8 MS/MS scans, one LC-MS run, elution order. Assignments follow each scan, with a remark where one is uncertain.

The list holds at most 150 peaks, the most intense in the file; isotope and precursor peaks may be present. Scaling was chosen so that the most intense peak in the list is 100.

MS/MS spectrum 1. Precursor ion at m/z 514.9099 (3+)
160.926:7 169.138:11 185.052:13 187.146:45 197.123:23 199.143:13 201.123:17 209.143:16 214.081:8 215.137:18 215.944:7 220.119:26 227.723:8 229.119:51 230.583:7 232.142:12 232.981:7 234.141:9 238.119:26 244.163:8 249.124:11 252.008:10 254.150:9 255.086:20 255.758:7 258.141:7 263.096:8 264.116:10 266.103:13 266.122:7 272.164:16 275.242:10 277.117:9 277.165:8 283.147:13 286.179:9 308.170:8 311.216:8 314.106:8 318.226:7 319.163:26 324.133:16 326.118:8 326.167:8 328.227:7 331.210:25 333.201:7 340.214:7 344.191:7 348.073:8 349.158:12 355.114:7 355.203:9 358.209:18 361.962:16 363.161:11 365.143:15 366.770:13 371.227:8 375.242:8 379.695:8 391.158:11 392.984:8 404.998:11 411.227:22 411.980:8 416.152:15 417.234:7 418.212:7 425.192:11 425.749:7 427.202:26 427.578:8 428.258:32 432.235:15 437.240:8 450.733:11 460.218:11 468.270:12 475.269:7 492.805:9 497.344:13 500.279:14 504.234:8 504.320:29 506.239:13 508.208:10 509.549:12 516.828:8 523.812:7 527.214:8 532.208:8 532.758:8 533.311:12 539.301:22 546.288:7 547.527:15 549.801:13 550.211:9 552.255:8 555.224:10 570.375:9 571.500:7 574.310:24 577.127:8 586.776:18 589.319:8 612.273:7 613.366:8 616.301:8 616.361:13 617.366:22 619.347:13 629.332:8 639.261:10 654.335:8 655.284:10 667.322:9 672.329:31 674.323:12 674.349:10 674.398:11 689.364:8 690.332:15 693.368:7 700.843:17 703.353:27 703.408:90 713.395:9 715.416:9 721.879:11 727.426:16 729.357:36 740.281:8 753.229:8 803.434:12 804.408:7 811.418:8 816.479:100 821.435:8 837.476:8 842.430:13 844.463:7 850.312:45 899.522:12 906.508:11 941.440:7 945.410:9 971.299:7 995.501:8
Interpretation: YFDFQIGDEPVGR [0.90]
Error: -4.7 ppm
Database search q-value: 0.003
Identified fragments: y2 = 232.142; a2 = 283.147; y3 = 331.210; y4-NH3 = 411.227; y4 = 428.258; y5-H2O = 539.301; b4-H2O = 555.224; y6 = 672.329; y12++ = 690.332; y7 = 729.357; y8 = 842.430

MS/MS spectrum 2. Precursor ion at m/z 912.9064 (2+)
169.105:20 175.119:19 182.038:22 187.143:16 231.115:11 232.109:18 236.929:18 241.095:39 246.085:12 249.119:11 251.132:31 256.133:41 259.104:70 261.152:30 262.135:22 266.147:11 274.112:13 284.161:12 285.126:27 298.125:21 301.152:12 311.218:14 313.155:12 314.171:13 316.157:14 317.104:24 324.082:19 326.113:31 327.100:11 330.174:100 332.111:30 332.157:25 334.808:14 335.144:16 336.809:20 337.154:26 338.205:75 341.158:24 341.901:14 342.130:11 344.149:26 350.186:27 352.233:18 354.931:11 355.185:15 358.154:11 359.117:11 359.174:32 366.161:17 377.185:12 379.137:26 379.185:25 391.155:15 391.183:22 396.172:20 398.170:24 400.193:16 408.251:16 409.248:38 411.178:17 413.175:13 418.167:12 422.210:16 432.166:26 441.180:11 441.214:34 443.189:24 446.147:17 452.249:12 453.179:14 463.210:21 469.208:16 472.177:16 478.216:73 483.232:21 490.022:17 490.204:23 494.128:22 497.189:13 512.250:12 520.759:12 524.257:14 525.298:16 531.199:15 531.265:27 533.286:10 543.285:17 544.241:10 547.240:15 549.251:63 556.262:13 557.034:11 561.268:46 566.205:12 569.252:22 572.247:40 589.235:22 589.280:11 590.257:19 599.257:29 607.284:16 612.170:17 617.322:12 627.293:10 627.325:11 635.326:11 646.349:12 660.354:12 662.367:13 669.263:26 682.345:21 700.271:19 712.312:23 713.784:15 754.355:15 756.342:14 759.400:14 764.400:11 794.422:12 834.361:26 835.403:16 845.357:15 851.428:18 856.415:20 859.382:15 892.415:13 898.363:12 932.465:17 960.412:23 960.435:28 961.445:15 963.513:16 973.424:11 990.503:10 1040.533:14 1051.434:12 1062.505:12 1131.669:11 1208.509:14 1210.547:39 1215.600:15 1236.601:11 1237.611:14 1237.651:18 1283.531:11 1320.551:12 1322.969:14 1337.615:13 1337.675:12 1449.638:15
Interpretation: GSNVMQTFTFYASEDK [0.98]
Error: -2.9 ppm
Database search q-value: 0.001
Identified fragments: b3-H2O = 241.095; b3 = 259.104; y3 = 391.183; y4 = 478.216; y5 = 549.251; b6-H2O = 599.257; y6 = 712.312; y7 = 859.382; y8 = 960.435; y8 13C = 961.445; y12-H2O = 1449.638

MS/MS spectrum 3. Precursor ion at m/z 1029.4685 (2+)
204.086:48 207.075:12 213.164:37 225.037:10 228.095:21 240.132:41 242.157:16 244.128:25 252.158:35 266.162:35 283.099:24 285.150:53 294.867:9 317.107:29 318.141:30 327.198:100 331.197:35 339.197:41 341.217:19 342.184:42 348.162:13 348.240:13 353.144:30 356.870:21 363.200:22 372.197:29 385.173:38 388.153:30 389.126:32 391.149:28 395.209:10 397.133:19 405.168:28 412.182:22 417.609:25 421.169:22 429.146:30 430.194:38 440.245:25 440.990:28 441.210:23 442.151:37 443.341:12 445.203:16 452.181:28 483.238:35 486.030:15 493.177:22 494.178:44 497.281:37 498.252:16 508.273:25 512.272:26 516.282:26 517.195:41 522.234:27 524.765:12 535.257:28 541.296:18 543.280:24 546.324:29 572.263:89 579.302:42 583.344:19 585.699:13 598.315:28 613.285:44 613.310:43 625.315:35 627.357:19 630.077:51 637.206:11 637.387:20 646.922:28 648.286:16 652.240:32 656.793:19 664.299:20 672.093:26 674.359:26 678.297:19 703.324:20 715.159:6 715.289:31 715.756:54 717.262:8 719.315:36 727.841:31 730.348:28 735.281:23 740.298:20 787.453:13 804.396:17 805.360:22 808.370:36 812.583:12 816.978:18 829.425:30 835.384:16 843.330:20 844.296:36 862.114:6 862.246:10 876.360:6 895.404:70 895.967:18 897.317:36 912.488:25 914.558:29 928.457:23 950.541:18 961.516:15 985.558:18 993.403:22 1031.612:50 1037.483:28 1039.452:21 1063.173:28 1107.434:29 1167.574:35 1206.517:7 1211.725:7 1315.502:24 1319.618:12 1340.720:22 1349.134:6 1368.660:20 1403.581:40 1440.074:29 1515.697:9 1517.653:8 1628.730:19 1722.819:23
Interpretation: SDGGLLLSYDGSSYTTYMK [0.30]
Identified fragments: b4 = 317.107; b5-H2O = 412.182; b5 = 430.194; y3 = 441.210; b6 = 543.280; y17++ = 928.457; y14 = 1628.730

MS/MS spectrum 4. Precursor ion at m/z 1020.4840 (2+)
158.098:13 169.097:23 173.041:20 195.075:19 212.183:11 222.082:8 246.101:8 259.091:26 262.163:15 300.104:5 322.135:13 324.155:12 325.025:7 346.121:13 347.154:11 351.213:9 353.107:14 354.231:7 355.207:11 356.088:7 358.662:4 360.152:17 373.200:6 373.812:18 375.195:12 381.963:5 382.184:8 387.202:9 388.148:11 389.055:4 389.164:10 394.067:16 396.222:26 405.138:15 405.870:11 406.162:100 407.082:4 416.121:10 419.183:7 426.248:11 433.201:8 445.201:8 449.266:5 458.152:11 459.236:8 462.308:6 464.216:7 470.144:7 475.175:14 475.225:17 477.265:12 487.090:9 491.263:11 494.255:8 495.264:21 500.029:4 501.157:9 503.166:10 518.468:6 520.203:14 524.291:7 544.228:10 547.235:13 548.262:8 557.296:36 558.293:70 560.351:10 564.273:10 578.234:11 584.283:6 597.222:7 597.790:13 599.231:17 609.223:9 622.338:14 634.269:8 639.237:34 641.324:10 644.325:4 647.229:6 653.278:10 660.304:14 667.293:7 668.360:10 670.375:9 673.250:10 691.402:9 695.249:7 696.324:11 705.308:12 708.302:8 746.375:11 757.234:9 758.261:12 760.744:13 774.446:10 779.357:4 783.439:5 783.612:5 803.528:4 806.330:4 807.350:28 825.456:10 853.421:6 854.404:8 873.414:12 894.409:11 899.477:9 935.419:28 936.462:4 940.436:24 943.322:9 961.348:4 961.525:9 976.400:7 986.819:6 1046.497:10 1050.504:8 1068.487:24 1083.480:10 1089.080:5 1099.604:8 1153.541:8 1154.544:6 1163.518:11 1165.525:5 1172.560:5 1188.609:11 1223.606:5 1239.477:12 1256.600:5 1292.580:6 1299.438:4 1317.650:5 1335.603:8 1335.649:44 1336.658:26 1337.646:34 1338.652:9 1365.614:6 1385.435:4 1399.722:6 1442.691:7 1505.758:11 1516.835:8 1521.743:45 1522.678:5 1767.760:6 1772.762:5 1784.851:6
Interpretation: EEFIWPAVQSSALYEDR [0.99]
Error: -5.0 ppm
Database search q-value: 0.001
Identified fragments: b2 = 259.091; b3-H2O = 388.148; int(PAVQ) = 396.222; b3 = 406.162; y3 = 419.183; y10++ = 584.283; b7 = 873.414; y8 = 940.436; y9-H2O = 1050.504; y9 = 1068.487; b11-H2O = 1256.600; y12-H2O = 1317.650; y12 = 1335.649; y12 13C = 1336.658; y13 = 1521.743

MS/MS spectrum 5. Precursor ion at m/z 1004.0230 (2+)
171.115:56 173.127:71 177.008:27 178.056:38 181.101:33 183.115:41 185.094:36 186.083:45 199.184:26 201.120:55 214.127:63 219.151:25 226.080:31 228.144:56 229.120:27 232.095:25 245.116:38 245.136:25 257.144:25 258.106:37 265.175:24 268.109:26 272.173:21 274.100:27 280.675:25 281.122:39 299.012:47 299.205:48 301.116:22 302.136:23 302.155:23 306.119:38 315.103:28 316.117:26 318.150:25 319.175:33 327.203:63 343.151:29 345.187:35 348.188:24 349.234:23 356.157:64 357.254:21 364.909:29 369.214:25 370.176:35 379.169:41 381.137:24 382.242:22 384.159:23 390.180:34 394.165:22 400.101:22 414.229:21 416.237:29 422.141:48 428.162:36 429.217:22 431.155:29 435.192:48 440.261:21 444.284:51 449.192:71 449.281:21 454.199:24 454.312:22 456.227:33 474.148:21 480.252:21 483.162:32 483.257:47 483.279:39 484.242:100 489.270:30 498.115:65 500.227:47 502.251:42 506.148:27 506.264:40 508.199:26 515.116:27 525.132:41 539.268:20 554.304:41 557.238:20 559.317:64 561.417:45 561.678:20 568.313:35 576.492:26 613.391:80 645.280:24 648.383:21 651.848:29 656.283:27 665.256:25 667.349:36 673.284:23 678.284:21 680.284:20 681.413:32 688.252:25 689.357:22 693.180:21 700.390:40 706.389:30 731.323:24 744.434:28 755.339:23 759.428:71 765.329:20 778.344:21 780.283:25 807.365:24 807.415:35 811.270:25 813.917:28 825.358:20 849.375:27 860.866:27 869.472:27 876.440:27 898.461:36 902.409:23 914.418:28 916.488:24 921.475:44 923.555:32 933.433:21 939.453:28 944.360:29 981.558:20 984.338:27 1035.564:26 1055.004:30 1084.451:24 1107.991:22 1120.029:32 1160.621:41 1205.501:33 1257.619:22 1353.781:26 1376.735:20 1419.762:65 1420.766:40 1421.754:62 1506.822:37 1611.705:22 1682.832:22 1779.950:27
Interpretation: LNVSSSPYTWLTVDVLGR [0.40]
Identified fragments: a3 = 299.205; b3 = 327.203; b4 = 414.229; b5-H2O = 483.257; b5-NH3 = 484.242; y5 = 559.317; b7-H2O = 667.349; y7 = 759.428; y12 = 1419.762; y12 13C = 1420.766; y13 = 1506.822; y16 = 1779.950

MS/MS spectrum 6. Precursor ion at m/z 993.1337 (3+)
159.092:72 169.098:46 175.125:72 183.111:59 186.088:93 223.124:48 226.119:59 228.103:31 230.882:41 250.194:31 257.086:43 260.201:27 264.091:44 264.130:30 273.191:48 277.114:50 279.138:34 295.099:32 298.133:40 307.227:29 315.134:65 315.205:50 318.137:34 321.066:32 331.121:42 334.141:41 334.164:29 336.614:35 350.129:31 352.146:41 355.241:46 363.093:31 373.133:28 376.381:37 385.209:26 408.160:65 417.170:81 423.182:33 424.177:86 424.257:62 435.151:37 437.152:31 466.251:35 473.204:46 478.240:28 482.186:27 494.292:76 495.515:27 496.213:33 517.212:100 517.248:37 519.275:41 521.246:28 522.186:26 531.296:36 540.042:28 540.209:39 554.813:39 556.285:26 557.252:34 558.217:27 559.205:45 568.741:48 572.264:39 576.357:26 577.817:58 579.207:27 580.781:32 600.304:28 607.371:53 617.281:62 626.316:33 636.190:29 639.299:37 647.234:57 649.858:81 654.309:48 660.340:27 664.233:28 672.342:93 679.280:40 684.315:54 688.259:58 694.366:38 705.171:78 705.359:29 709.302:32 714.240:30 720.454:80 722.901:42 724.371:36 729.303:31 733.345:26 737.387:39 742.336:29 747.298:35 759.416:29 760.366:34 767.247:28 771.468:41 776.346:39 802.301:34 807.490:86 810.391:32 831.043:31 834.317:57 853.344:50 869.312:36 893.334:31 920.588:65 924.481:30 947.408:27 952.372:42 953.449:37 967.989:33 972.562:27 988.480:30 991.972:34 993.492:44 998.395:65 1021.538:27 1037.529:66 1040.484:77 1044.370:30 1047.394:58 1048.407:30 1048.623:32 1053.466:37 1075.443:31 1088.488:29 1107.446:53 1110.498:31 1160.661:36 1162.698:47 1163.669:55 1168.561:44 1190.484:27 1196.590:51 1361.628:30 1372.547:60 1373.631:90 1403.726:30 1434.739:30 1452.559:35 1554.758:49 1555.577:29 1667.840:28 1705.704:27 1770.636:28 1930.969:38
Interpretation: SDFGQETSYIEDNSNQNGAISLIFSLK [0.90]
Error: -6.6 ppm
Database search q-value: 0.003
Identified fragments: b3 = 350.129; y4 = 494.292; b5-H2O = 517.212; y5 = 607.371; b6-NH3 = 647.234; y13-NH3++ = 694.366; y6 = 720.454; y14-H2O++ = 737.387; b7-H2O = 747.298; y7 = 807.490; b8-H2O = 834.317; y8 = 920.588; y10 = 1048.623; y11 = 1162.698; b12 = 1372.547; b14-H2O = 1555.577

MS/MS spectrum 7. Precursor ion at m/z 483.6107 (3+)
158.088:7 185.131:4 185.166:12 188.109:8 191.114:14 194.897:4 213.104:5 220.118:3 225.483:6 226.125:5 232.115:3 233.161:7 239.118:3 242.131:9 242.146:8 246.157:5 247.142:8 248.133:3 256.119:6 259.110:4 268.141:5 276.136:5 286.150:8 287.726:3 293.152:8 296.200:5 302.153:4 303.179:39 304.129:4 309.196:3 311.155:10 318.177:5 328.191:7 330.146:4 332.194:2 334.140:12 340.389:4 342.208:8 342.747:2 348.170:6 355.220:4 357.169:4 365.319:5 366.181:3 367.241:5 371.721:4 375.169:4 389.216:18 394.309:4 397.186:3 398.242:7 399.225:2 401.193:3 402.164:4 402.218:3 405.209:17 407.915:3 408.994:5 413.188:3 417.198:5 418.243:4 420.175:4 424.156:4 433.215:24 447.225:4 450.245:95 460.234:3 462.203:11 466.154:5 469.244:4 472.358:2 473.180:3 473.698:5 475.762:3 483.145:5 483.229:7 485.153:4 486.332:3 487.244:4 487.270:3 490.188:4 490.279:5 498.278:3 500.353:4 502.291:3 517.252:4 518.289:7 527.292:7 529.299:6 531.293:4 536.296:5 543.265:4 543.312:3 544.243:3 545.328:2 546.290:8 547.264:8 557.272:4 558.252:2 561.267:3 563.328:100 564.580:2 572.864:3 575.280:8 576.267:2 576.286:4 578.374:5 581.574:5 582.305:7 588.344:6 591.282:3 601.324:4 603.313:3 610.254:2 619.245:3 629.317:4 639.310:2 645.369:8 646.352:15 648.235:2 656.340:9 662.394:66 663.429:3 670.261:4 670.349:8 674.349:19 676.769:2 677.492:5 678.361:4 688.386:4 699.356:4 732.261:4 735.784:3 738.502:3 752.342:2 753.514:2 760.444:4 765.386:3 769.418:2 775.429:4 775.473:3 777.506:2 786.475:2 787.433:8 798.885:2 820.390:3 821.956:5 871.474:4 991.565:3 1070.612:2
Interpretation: LQFADVIVLFGAR [0.99]
Error: -5.8 ppm
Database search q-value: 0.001
Identified fragments: b2 = 242.146; y2 = 246.157; int(QF) = 276.136; y3-NH3 = 286.150; y3 = 303.179; int(FAD) = 334.140; b3 = 389.216; int(ADVI) = 399.225; y4-NH3 = 433.215; y4 = 450.245; b5-H2O = 557.272; b5-NH3 = 558.252; y5 = 563.328; b5 = 575.280; b5 13C = 576.286; y6-NH3 = 645.369; a6 = 646.352; b6-H2O = 656.340; y6 = 662.394; b6 = 674.349; b7-H2O = 769.418; y7 = 775.473; b7 = 787.433

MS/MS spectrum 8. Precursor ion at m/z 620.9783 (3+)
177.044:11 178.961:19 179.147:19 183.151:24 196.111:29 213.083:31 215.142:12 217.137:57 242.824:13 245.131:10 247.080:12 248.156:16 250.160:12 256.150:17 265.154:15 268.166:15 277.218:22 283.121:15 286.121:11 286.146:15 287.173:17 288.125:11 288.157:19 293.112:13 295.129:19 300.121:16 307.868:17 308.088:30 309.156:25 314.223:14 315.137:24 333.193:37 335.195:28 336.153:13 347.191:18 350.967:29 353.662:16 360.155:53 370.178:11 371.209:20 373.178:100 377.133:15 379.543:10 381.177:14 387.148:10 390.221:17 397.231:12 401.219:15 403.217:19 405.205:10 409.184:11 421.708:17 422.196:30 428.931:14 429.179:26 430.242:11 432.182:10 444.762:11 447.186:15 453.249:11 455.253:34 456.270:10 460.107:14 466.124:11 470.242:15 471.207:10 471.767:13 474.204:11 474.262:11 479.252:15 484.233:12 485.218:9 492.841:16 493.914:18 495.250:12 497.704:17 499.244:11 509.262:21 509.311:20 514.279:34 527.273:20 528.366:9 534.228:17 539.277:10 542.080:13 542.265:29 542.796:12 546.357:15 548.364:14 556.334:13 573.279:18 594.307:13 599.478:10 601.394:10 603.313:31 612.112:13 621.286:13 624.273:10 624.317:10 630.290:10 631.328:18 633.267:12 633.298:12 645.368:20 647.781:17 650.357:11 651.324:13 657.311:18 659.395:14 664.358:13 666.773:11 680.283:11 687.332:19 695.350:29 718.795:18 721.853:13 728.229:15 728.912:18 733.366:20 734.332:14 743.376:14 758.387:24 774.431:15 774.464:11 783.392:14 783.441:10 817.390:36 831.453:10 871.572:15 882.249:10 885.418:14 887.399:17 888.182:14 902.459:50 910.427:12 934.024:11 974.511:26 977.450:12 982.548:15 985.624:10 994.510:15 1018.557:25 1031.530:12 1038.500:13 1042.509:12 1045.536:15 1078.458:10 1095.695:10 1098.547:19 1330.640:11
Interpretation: MLDSLWAAAQELQAWK [0.55]
Identified fragments: a2 = 217.137; b2 = 245.131; y2 = 333.193; b3 = 360.155; b4-H2O = 429.179; b4 = 447.186; b5-H2O = 542.265; y5 = 645.368; y11++ = 651.324; b7 = 817.390; y7 = 902.459; y10-NH3 = 1098.547

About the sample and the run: Organism(s): Rattus norvegicus. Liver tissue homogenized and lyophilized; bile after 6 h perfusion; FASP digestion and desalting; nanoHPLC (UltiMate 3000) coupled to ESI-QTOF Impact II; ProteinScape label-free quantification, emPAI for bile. Conditions of this sample: strain: Sprague-Dawley; material: liver tissue. Proteolytic enzyme: trypsin. Mass spectrometer: impact II.